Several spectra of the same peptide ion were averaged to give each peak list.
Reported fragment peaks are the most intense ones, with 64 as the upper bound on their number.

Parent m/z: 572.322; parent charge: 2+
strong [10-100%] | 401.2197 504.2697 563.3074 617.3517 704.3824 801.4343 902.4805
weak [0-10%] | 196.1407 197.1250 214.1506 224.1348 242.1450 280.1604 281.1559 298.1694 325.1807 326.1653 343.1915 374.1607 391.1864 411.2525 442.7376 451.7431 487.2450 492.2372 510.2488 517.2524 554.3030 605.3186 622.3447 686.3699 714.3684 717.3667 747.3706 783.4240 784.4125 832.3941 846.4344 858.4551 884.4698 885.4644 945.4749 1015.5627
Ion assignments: 214.1506 a2 | 224.1348 b2-H2O | 242.1450 b2 | 280.1604 internal PSI-H2O | 298.1694 internal PSI | 325.1807 b3-H2O | 326.1653 b3-NH3 | 343.1915 b3 | 374.1607 y3-NH3 | 391.1864 y3 | 401.2197 y7²⁺ | 411.2525 internal PSIL | 442.7376 y8-H2O²⁺ | 451.7431 y8²⁺ | 487.2450 y4-NH3 | 504.2697 y4 | 510.2488 b5-NH3 | 563.3074 prec-H2O²⁺ | 617.3517 y5 | 622.3447 b6-H2O | 686.3699 y6-H2O | 704.3824 y6 | 783.4240 y7-H2O | 784.4125 y7-NH3 | 801.4343 y7 | 884.4698 y8-H2O | 885.4644 y8-H2O iso1 | 902.4805 y8 | 1015.5627 y9
Putative IDs:
  QITPSILSER, probability 99%
Elemental formula: C49H86N14O17
Calculated monoisotopic mass: 1142.6295 Da
Matched intensity: 88%
Bonds covered: 7 of 9

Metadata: Sampled organism(s): Zea mays. Fragmentation was carried out by CID.